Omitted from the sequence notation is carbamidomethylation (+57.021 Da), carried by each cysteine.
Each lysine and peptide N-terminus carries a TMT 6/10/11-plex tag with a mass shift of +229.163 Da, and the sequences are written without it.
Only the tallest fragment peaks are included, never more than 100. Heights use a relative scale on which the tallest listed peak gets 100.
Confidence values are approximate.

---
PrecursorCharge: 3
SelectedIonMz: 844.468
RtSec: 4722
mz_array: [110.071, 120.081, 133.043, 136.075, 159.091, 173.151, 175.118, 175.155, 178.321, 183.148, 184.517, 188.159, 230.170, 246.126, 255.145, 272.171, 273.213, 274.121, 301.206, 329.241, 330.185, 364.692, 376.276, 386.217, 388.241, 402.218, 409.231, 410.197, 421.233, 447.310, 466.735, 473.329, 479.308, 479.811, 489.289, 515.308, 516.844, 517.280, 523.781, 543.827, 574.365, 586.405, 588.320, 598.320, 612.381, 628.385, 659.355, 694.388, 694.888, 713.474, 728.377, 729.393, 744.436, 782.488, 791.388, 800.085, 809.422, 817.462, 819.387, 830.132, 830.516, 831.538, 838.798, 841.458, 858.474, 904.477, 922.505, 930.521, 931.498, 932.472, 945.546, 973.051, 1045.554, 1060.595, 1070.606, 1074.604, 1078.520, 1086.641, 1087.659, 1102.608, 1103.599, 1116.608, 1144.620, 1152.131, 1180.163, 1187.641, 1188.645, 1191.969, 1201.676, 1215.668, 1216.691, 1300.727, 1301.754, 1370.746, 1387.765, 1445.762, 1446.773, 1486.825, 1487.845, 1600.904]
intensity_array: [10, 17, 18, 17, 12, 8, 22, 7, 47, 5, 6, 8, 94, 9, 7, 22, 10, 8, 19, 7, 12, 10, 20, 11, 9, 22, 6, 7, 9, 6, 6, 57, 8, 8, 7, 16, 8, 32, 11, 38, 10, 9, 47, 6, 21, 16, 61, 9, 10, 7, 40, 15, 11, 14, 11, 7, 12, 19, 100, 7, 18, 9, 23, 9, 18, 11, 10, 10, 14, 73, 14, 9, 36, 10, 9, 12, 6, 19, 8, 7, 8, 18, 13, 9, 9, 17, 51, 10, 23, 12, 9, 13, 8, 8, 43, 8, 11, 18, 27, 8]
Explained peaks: 175.12: y1, 272.17: y2, 386.22: y3, 479.31: y6 2+, 1086.64: y7, 543.83: y7 2+, 1201.68: y8, 1300.73: y9, 1387.77: y10, 694.39: y10 2+, 1486.83: y11, 301.21: b1, 388.24: b2, 517.28: b3, 588.32: b4, 659.36: b5, 819.39: b6, 932.47: b7, 1045.55: b8, 1144.62: b9, 1445.76: b12, 255.15: y2-NH3, 1370.75: y10-NH3, 273.21: a1, 489.29: a3, 791.39: a6, 904.48: a7, 838.80: parent-NH3 3+, 133.04: immonium C(cam), 230.17: intact tag, 479.81: y6 2+ isotope, 694.89: y10 2+ isotope, 1446.77: b12 isotope
Suggested sequence: ASEAACLIVSVDETIKNPR
Conf.: secure
Modifications: only the fixed ones
Cleavages seen: 16 of 18
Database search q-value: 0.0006
From protein: T-complex protein 1 subunit eta (CCT7, Q99832)
Protein positions: 506-524
Peptide ends: one end was not made by the enzyme

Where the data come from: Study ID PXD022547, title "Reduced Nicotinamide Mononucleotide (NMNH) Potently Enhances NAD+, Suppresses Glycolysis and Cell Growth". Organism(s): Homo sapiens. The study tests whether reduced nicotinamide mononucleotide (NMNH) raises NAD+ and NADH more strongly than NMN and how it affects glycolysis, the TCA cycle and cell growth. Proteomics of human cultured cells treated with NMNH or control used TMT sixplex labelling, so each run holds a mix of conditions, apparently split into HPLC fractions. Recorded for this sample: material: cultured cells. Digest: trypsin. The instrument was Orbitrap Fusion Lumos, and the fragmentation method was HCD.